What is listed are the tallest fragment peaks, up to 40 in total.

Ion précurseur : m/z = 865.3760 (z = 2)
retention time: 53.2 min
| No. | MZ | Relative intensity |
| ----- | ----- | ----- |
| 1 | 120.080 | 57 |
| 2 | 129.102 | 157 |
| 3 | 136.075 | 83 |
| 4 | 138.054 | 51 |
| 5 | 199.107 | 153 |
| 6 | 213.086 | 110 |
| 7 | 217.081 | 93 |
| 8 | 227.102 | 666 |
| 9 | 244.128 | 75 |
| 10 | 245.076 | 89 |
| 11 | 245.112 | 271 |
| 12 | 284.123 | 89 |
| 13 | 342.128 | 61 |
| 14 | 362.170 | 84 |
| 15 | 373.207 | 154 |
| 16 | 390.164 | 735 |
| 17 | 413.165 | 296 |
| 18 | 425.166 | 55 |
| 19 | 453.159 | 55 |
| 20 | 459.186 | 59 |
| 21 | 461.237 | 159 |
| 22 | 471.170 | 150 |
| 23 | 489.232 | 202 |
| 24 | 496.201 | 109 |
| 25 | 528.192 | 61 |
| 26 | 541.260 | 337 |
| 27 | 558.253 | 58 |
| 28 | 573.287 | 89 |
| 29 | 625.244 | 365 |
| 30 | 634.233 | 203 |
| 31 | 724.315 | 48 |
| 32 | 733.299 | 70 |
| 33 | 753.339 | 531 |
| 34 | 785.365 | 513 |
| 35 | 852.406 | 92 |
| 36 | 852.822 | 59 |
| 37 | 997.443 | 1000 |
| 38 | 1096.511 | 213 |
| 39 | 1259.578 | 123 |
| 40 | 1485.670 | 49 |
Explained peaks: 136.075 = imm. Y, 213.086 = PD internal, 217.081 = a2, 227.102 = y2-H2O, 245.076 = b2, 245.112 = y2, 284.123 = PDA internal, 342.128 = b3, 373.207 = y3, 390.164 = PEY internal, 413.165 = PDAE internal, 425.166 = PDPD internal, 453.159 = b4-H2O, 471.170 = b4, 489.232 = PEYV internal, 496.201 = PDPDA internal, 541.260 = PDAEK internal, 573.287 = y5, 625.244 = PDPDAE internal, 634.233 = b5, 733.299 = b6, 785.365 = y7, 997.443 = y9, 1096.511 = y10, 1259.578 = y11, 1485.670 = y13
Best candidate: DEPEYVPDPDAEKPE 99%
PTMs: none; Monoisotopic mass: 1728.7366 Da; Share of listed intensity explained: 79%; Cleavages seen: 9 of 14; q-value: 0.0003; From protein: Calnexin (CANX, P27824); Protein positions: 326-340

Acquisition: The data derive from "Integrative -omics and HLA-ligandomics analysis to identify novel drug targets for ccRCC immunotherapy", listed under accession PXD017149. The biological material was derived from Homo sapiens. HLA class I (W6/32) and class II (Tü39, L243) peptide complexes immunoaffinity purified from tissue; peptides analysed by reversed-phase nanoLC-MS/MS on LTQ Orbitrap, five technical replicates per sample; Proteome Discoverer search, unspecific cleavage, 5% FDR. Recorded for this sample: material: tumor tissue; clinical group: clear cell renal cell carcinoma; extract: HLA class II peptides (Tü39 and L243 immunoprecipitation). The samples were not digested with a protease. The spectra come from LTQ Orbitrap, and fragmentation was by HCD.